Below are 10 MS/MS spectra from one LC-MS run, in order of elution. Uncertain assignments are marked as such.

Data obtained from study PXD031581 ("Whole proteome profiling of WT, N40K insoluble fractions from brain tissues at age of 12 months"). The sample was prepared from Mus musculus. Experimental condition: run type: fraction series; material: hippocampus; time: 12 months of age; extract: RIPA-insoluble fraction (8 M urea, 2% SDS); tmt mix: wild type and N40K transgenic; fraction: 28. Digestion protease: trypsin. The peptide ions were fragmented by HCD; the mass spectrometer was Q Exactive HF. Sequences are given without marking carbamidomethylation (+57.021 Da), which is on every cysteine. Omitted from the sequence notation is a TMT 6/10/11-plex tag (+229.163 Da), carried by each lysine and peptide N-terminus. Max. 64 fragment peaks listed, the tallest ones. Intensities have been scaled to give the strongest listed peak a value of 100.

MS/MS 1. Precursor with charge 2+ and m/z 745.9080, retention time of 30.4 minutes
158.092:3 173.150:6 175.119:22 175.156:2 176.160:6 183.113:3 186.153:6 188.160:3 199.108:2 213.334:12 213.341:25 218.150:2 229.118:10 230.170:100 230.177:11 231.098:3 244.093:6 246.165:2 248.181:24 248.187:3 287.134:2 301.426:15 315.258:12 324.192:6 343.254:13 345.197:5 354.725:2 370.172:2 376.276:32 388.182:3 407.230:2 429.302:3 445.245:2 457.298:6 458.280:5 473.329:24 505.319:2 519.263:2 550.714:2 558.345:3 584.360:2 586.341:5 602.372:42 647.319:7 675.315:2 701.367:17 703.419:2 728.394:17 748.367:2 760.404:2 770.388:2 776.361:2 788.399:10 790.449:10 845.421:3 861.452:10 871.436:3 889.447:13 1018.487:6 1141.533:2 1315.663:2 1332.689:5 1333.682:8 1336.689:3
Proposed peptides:
- LNEN[Deamidated]STPEK (98%)
PTMs: deamidation on N4; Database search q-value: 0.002
Peak identities:
- y1, 376.276
- y2, 505.319
- y3, 602.372
- y4, 703.419
- y5, 790.449
- b1, 343.254
- b2, 457.298
- b3, 586.341
- b4, 701.367
- b5, 788.399
- b6, 889.447
- y3-H2O, 584.360
- b5-H2O, 770.388
- b6-H2O, 871.436
- a1, 315.258
- a2, 429.302
- a3, 558.345
- a5, 760.404
- a6, 861.452
- whole tag, 230.170

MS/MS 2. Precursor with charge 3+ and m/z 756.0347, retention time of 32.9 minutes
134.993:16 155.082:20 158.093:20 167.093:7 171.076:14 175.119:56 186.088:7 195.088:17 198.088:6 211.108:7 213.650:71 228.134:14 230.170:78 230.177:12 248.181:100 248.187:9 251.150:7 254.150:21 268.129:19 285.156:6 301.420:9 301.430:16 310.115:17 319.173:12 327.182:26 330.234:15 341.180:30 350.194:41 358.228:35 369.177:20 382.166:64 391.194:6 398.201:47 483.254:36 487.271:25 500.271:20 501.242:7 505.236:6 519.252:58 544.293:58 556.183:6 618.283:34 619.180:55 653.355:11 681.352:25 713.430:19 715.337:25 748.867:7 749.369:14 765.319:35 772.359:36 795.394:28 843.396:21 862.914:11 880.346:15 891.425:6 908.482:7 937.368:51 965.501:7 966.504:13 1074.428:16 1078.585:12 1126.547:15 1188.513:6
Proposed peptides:
- QEGHNLGLLHGDMDQSER selected as M+1 (99%)
PTMs: only the fixed ones; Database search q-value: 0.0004
Peak identities:
- y1, 175.119
- y3, 391.194
- y4, 519.252
- y6, 765.319
- y7, 880.346
- y8, 937.368
- y9, 1074.428
- b1, 358.228
- b2, 487.271
- b3, 544.293
- b4, 681.352
- b4++, 341.180
- b5, 795.394
- b5++, 398.201
- b6, 908.482
- b7, 965.501
- b7++, 483.254
- b8, 1078.585
- y1-NH3, 158.093
- y4-H2O, 501.242
- a1, 330.234
- a4, 653.355
- int NLG, 285.156
- int HGD, 310.115
- whole tag, 230.170
- b7 iso1, 966.504

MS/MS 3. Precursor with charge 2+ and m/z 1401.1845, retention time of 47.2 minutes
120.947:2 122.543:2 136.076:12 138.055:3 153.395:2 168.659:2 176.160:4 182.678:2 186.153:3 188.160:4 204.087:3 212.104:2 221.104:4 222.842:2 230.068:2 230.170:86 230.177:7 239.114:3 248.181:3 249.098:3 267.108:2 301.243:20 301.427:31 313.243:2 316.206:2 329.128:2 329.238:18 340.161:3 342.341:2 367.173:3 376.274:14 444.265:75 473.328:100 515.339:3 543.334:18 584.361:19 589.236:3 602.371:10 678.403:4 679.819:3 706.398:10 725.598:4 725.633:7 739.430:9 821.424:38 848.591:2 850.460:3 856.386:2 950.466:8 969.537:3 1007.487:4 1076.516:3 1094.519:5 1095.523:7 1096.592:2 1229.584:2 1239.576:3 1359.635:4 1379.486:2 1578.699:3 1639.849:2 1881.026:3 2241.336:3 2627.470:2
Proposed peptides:
- VDVYDEGSYTCSVQTQHEPK selected as M+1 (99%)
PTMs: only the fixed ones; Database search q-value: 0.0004
Peak identities:
- y1, 376.274
- y2, 473.328
- y3, 602.371
- y4, 739.430
- y7, 1096.592
- b1, 329.238
- b2, 444.265
- b3, 543.334
- b4, 706.398
- b5, 821.424
- b6, 950.466
- b7, 1007.487
- b8, 1094.519
- y3-H2O, 584.361
- y5-NH3, 850.460
- b8-H2O, 1076.516
- b9-H2O, 1239.576
- a1, 301.243
- a3, 515.339
- a4, 678.403
- int HE-CO, 239.114
- int HE-H2O, 249.098
- int HE, 267.108
- int TQH, 367.173
- immonium Y, 136.076
- whole tag, 230.170
- b8 iso1, 1095.523

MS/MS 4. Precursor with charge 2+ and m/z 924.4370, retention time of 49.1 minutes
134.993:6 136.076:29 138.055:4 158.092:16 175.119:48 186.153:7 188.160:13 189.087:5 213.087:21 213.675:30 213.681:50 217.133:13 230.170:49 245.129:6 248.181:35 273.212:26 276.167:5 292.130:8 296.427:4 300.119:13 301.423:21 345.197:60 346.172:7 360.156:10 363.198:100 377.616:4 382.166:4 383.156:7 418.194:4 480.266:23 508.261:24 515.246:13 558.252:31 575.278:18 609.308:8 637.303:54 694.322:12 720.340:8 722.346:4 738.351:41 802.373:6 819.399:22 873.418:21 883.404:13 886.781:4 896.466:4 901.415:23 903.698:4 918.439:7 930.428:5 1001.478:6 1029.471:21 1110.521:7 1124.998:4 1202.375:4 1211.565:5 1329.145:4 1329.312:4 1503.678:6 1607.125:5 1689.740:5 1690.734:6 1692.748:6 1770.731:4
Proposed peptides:
- DYETYQPFPN[Deamidated]STR (99%)
PTMs: deamidation on N10; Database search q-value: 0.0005
Peak identities:
- y1, 175.119
- y2, 276.167
- y3, 363.198
- y5, 575.278
- y6, 722.346
- y7, 819.399
- y9, 1110.521
- y10, 1211.565
- y12, 1503.678
- b1, 345.197
- b2, 508.261
- b3, 637.303
- b4, 738.351
- b5, 901.415
- b6, 1029.471
- y1-NH3, 158.092
- y3-NH3, 346.172
- y5-NH3, 558.252
- y7-NH3, 802.373
- y8-NH3, 930.428
- b4-H2O, 720.340
- b5-H2O, 883.404
- a2, 480.266
- a3, 609.308
- a5, 873.418
- a6, 1001.478
- int ST, 189.087
- int PN[Deamidated], 213.087
- int PF-CO, 217.133
- int PF, 245.129
- int YQ, 292.130
- int PN[Deamidated]S, 300.119
- int FPN[Deamidated], 360.156
- immonium Y, 136.076
- whole tag, 230.170

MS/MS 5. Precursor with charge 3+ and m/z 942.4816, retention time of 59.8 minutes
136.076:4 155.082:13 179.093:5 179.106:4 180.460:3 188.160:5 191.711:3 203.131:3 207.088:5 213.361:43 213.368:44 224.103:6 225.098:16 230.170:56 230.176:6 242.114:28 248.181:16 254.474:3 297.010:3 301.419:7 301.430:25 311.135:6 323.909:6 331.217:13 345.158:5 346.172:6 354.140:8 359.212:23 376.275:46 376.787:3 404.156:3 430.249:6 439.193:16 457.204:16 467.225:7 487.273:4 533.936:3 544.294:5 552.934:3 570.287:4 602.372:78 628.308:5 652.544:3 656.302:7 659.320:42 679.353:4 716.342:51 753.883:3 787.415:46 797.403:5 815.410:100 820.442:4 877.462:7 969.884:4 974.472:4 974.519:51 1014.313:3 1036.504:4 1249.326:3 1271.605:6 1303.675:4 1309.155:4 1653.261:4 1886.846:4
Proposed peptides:
- EAGGN[Deamidated]GVPGSSQLHSELPGSMPEK selected as M+1 (90%)
PTMs: deamidation on N5
Peak identities:
- y1, 376.275
- y3, 602.372
- y5, 820.442
- y6, 877.462
- y7, 974.519
- y10, 1303.675
- b1, 359.212
- b2, 430.249
- b3, 487.273
- b4, 544.294
- b5, 659.320
- b6, 716.342
- b7, 815.410
- b12, 1271.605
- b7-H2O, 797.403
- a1, 331.217
- a7, 787.415
- int PG, 155.082
- int HS-H2O, 207.088
- int PGS-H2O, 224.103
- int HS, 225.098
- int PGS, 242.114
- int HSE, 354.140
- int PGSSQ, 457.204
- int LHSE, 467.225
- int PGSSQL, 570.287
- whole tag, 230.170

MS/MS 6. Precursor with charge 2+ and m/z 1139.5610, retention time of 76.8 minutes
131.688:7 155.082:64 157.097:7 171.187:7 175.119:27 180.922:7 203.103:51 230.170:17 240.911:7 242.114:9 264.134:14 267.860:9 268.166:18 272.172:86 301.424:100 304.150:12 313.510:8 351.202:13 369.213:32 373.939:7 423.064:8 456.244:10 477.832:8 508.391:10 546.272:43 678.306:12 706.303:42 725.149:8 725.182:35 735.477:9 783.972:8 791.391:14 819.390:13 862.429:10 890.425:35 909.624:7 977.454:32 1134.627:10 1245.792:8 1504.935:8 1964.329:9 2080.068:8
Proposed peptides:
- SNDCLASPTTELTSPGLTPS selected as M+1 (90%)
PTMs: only the fixed ones; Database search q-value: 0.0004
Peak identities:
- y2, 203.103
- y3, 304.150
- b3, 546.272
- b4, 706.303
- b5, 819.390
- b6, 890.425
- b7, 977.454
- y5-H2O, 456.244
- a4, 678.306
- a5, 791.391
- a6, 862.429
- int SPG, 242.114
- int PGL, 268.166
- int LASP, 369.213
- whole tag, 230.170

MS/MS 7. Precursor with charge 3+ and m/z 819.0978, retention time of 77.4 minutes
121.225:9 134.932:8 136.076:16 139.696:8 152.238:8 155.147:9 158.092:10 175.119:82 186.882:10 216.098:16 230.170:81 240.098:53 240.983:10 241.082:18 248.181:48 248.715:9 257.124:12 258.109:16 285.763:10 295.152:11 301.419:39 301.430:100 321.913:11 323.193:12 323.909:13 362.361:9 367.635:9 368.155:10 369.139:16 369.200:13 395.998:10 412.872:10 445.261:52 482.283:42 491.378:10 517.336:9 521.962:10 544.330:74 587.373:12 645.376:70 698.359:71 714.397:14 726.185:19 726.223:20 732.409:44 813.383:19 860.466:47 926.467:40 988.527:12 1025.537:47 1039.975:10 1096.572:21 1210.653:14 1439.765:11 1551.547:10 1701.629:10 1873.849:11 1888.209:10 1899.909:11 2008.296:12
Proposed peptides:
- SQVTSQQQELAVLDSELGHR selected as M+1 (98%)
PTMs: only the fixed ones; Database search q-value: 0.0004
Peak identities:
- y1, 175.119
- y3, 369.200
- y4, 482.283
- y6, 698.359
- y7, 813.383
- y8, 926.467
- y9, 1025.537
- y10, 1096.572
- b2, 445.261
- b3, 544.330
- b4, 645.376
- b5, 732.409
- b6, 860.466
- b7, 988.527
- y1-NH3, 158.092
- y2-NH3, 295.152
- b5-H2O, 714.397
- int SQ, 216.098
- int QE-H2O, 240.098
- int QQ, 257.124
- int QE, 258.109
- whole tag, 230.170

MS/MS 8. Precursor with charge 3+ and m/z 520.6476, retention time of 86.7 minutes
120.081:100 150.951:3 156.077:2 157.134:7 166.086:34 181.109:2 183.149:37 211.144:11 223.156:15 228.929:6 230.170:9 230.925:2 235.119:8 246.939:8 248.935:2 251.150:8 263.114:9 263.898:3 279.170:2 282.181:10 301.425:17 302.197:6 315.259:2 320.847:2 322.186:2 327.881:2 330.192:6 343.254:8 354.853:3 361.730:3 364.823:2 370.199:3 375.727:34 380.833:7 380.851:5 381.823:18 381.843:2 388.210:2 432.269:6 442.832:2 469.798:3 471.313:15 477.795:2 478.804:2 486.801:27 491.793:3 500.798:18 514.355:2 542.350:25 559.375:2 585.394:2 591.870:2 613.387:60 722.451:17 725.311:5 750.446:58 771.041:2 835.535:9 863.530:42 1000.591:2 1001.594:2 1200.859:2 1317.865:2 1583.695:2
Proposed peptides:
- LQAAHLHPIAIF (99%)
PTMs: only the fixed ones; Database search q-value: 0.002; Termini: one end was not made by the enzyme
Peak identities:
- y1, 166.086
- y2, 279.170
- b1, 343.254
- b2, 471.313
- b3, 542.350
- b4, 613.387
- b5, 750.446
- b5++, 375.727
- b6, 863.530
- b6++, 432.269
- b7, 1000.591
- b7++, 500.798
- b7-H2O++, 491.793
- a1, 315.259
- a3, 514.355
- a4, 585.394
- a5, 722.451
- a6, 835.535
- int PI-CO, 183.149
- int PI, 211.144
- int HL-CO, 223.156
- int HP, 235.119
- int HL, 251.150
- int PIA, 282.181
- int AHL, 322.186
- int HLH, 388.210
- immonium F, 120.081
- whole tag, 230.170
- b7 iso1, 1001.594

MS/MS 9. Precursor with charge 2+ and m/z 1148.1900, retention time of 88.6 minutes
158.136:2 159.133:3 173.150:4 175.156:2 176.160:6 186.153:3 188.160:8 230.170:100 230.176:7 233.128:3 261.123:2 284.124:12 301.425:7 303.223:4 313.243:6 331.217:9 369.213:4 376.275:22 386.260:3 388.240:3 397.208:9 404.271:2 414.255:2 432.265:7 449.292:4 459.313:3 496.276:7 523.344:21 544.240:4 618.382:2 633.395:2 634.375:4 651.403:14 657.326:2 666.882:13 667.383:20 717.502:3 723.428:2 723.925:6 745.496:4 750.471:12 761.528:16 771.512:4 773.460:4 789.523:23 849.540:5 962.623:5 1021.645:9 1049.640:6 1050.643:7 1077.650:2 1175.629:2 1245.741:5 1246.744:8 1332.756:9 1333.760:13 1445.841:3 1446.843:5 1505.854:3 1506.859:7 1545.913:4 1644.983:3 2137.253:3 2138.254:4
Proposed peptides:
- TTKPYPADIVVQFK selected as M+1 (99%)
PTMs: only the fixed ones; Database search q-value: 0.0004
Peak identities:
- y1, 376.275
- y2, 523.344
- y3, 651.403
- y4, 750.471
- y5, 849.540
- y6, 962.623
- y7, 1077.650
- y9, 1245.741
- y11, 1505.854
- b1, 331.217
- b2, 432.265
- b3, 789.523
- b5, 1049.640
- b8, 1332.756
- b8++, 666.882
- b9, 1445.841
- b9++, 723.428
- y3-H2O, 633.395
- y3-NH3, 634.375
- b2-H2O, 414.255
- b3-H2O, 771.512
- a1, 303.223
- a2, 404.271
- a3, 761.528
- a5, 1021.645
- int PAD, 284.124
- int PADI, 397.208
- int PADIV, 496.276
- int PYPAD, 544.240
- int KPY, 618.382
- int PYPADI, 657.326
- whole tag, 230.170
- b8++ iso1, 667.383
- b9++ iso1, 723.925
- b5 iso1, 1050.643
- y9 iso1, 1246.744
- b8 iso1, 1333.760
- b9 iso1, 1446.843
- y11 iso1, 1506.859

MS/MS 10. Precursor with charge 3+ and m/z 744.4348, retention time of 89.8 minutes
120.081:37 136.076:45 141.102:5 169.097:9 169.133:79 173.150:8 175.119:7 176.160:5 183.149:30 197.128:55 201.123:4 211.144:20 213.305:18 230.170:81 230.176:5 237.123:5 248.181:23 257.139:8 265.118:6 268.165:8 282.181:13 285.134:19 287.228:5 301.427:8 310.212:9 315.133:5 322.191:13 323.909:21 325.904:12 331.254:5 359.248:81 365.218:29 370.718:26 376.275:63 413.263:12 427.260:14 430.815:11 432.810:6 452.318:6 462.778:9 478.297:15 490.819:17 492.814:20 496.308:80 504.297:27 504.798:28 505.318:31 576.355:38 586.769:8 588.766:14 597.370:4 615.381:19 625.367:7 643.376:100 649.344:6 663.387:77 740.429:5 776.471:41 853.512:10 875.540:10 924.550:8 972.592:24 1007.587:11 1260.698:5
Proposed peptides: unknown